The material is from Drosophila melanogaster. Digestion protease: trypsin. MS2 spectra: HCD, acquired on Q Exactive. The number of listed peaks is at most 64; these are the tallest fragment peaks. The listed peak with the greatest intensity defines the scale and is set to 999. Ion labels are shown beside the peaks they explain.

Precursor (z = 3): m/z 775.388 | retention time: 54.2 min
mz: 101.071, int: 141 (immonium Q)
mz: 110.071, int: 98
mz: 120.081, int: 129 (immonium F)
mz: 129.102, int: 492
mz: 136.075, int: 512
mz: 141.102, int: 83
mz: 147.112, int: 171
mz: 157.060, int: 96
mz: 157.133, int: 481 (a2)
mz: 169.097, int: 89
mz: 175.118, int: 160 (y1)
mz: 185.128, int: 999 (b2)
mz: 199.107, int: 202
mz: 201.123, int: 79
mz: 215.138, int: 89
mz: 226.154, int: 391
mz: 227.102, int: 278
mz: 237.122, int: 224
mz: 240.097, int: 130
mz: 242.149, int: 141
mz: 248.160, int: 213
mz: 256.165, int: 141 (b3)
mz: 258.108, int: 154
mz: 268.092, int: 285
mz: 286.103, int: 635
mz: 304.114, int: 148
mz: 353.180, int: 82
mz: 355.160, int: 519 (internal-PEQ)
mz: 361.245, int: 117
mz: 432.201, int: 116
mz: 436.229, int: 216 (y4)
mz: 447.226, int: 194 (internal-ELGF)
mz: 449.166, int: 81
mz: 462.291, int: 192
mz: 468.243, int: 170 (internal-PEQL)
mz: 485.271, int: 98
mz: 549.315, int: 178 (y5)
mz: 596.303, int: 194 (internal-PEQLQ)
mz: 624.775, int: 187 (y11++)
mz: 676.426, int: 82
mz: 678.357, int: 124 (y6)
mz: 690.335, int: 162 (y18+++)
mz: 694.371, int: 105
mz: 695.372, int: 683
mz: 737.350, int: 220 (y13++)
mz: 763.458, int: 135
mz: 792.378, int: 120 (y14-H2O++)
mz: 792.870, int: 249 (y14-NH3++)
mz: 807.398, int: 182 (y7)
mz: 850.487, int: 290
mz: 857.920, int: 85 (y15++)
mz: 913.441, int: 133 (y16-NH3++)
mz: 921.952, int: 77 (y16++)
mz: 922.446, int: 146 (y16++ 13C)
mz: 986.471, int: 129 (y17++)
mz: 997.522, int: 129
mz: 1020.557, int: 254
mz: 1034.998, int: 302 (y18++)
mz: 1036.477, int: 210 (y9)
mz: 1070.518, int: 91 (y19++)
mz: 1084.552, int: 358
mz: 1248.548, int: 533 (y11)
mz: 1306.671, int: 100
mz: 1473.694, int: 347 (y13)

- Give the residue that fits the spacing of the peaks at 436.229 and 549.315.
  Observed 113.086, residue mass 113.084, matched to leucine or isoleucine (L/I).

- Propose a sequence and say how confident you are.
  LAAPEQLQPKPDNDEELGFGR 99%